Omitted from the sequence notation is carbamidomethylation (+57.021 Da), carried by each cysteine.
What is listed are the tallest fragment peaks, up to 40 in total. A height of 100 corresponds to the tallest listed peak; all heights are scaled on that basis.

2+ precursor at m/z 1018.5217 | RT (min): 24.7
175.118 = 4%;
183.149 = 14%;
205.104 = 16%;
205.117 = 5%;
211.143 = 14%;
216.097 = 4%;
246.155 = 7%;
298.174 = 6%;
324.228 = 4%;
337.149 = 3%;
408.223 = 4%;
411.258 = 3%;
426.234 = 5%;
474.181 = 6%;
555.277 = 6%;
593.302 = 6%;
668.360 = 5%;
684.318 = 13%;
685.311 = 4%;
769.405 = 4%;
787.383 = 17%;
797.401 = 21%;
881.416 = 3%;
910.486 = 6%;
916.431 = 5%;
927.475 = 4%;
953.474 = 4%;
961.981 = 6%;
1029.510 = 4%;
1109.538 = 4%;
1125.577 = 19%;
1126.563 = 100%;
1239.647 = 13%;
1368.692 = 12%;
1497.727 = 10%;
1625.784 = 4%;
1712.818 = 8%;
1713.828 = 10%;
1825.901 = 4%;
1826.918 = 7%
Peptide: IPLSQEEIPLQ[Deamidated]GHAFEAR, probability 99%
Formula: C91H142N24O29 | Mass error: -4.2 ppm | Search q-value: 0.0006
Interpreted peaks: 175.118 is y1 +R; 246.155 is y2 +A; 593.302 is y5 +AFE; 787.383 is y7 +GH; 916.431 is y8 +Q[Deamidated]; 1029.510 is y9 +L; 1126.563 is y10 +P; 1239.647 is y11 +I; 1368.692 is y12 +E; 1497.727 is y13 +E; 1625.784 is y14 +Q; 1712.818 is y15 +S; 1825.901 is y16 +L; 961.981 is y17(2+) +P; 211.143 is b2 +IP; 324.228 is b3 +L; 411.258 is b4 +S; 668.360 is b6 +QE; 797.401 is b7 +E; 910.486 is b8 +I; 1109.538 is y10-NH3; 953.474 is y17-NH3(2+); 183.149 is a2; 769.405 is a7; 216.097 is int SQ; 298.174 is int PLS; 426.234 is int PLSQ; 474.181 is int SQEE; 555.277 is int PLSQE; 684.318 is int PLSQEE; 1713.828 is y15 iso1; 1826.918 is y16 iso1

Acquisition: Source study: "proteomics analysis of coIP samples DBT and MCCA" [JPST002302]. The sample derives from Mus musculus. Sample conditions: genotype: wild type; treatment: anti-MCCA antibody pull-down. Digestion enzyme: trypsin. Acquired on Q Exactive with HCD.